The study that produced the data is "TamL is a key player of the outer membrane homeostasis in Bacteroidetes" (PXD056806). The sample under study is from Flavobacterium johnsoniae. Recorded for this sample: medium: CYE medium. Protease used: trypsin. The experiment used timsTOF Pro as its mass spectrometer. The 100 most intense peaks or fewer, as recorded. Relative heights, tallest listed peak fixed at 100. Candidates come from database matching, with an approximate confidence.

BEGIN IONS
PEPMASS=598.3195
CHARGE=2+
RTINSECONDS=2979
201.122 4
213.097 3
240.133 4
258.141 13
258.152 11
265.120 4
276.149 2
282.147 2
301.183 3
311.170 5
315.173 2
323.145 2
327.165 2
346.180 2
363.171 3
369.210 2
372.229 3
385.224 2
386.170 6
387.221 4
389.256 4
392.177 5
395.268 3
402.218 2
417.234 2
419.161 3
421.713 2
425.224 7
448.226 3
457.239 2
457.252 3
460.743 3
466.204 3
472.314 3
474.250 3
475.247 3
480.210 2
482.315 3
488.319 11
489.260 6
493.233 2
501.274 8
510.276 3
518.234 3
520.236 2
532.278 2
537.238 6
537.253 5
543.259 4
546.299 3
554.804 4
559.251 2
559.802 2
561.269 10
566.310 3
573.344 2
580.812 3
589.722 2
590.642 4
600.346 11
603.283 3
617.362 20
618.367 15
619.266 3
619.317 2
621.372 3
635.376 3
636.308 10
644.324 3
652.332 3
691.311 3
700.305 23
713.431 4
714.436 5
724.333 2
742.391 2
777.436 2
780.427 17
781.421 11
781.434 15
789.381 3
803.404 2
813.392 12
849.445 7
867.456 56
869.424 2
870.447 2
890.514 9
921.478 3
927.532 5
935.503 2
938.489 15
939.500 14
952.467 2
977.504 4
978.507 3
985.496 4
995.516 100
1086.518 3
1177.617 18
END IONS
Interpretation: SLGASYEVLTR
How sure: almost certain, 99%
Matched intensity: 55% | Bonds covered: 8 of 10 | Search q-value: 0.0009 | Termini: one end was not made by the enzyme | Residues the ladder does not order: L9-R11
Peaks accounted for: [(995.516, "y9+"), (867.456, "y7+"), (617.362, "y5+"), (780.427, "y6+"), (618.367, "y5+ isotope"), (781.434, "y6+ isotope"), (938.489, "y8+"), (939.500, "y8+ isotope"), (258.141, "b3+"), (488.319, "y4+"), (258.152, "y2-H2O+"), (561.269, "b6-H2O+"), (849.445, "y7-H2O+"), (425.224, "y7-H2O++"), (489.260, "y9-H2O++"), (311.170, "b4-H2O+"), (240.133, "b3-H2O+"), (389.256, "y3+"), (977.504, "y9-H2O+"), (554.804, "y10++"), (201.122, "b2+"), (460.743, "y8-H2O++"), (546.299, "y10-NH3++"), (921.478, "y8-NH3+"), (978.507, "y9-H2O+ isotope"), (372.229, "y3-NH3+"), (789.381, "b8-H2O+")]